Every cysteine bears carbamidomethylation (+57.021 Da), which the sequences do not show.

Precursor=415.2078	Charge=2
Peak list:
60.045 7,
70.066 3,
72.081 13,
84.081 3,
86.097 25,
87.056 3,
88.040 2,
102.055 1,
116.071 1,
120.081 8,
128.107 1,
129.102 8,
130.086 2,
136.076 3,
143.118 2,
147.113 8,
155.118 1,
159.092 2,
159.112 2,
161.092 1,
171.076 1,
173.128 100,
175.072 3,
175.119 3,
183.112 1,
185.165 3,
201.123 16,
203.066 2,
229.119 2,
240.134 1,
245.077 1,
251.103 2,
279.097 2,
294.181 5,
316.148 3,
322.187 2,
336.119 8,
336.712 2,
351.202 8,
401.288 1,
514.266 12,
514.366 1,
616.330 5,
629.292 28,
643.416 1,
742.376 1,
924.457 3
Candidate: SLDYGFK (99%)
Share of listed intensity explained: 81%; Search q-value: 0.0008; Precursor neutral mass: 828.401 Da; Specificity: one end was not made by the enzyme; Order taken from the database: none
Explained peaks: y1 = 147.113 | y2 = 294.181 | y3 = 351.202 | y4 = 514.266 | y5 = 629.292 | y6 = 742.376 | b2 = 201.123 | b3 = 316.148 | y1-H2O = 129.102 | y1-NH3 = 130.086 | b2-H2O = 183.112 | a1 = 60.045 | a2 = 173.128 | int(LD) = 229.119 | int(DY-CO) = 251.103 | int(DY) = 279.097 | int(DYG) = 336.119 | imm. K-NH3 = 84.081 | imm. L/I = 86.097 | imm. D = 88.040 | imm. F = 120.081 | imm. Y = 136.076

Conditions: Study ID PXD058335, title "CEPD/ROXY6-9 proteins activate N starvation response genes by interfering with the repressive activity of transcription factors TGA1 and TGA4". Organism(s): Arabidopsis thaliana. Recorded for this sample: strain: Col-0; material: root; treatment: biotin 150 µM, 1 h; extract: streptavidin pull-down of biotinylated proteins. Enzyme: trypsin. Acquired on Q Exactive HF. These are deconvoluted peaks, so an ion of higher charge, the precursor included, can appear at its 1+ m/z.